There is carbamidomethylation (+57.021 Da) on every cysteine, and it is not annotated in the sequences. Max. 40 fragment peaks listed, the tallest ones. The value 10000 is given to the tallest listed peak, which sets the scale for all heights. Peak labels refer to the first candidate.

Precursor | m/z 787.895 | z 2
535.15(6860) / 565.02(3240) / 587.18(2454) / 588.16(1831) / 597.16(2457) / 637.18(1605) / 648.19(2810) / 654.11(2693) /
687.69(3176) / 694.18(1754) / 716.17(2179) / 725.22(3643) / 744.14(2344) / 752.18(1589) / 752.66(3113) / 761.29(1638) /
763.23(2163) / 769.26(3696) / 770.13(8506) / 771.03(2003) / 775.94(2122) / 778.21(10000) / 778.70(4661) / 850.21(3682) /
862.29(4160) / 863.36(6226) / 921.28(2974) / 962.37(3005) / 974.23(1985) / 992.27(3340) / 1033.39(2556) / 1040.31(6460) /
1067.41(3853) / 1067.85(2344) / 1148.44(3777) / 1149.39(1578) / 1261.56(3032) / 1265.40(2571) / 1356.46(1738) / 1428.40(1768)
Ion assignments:
| m/z | ion |
|---|---|
| 535.15 | y5 |
| 648.19 | y6 |
| 763.23 | y7 |
| 850.21 | y8 |
| 921.28 | y9 |
| 992.27 | y10 |
| 654.11 | b6 |
| 725.22 | b7 |
| 1040.31 | b10 |
| 1265.40 | b13 |
| 1428.40 | b14 |
| 974.23 | y10-H2O |
| 565.02 | b5-H2O |
| 637.18 | b6-NH3 |
| 778.70 | parent-H2O^2 |
Putative peptide: (-17.03)-QWLTAAASDLPGAYK - 0.99
PTMs: cyclisation to pyroglutamate on the N-terminus
Theoretical neutral mass: 1573.7777 Da
Neutral mass: 1573.775 Da

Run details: Species of origin: Rhizobium cf. leguminosarum. Whole-cell lysates in SDS buffer, acetone precipitation, urea/thiourea resuspension, TCEP reduction, chloroacetamide alkylation, overnight trypsin digestion, C18 StageTip cleanup; label-free DDA on LTQ Orbitrap Elite. Recorded for this sample: material: whole cell lysate; treatment: sulfoquinovose. The enzyme used for digestion was trypsin. The mass spectrometer used was LTQ Orbitrap Elite, with CID as the fragmentation method. Low-resolution MS/MS; allow 0.5 m/z on fragment masses.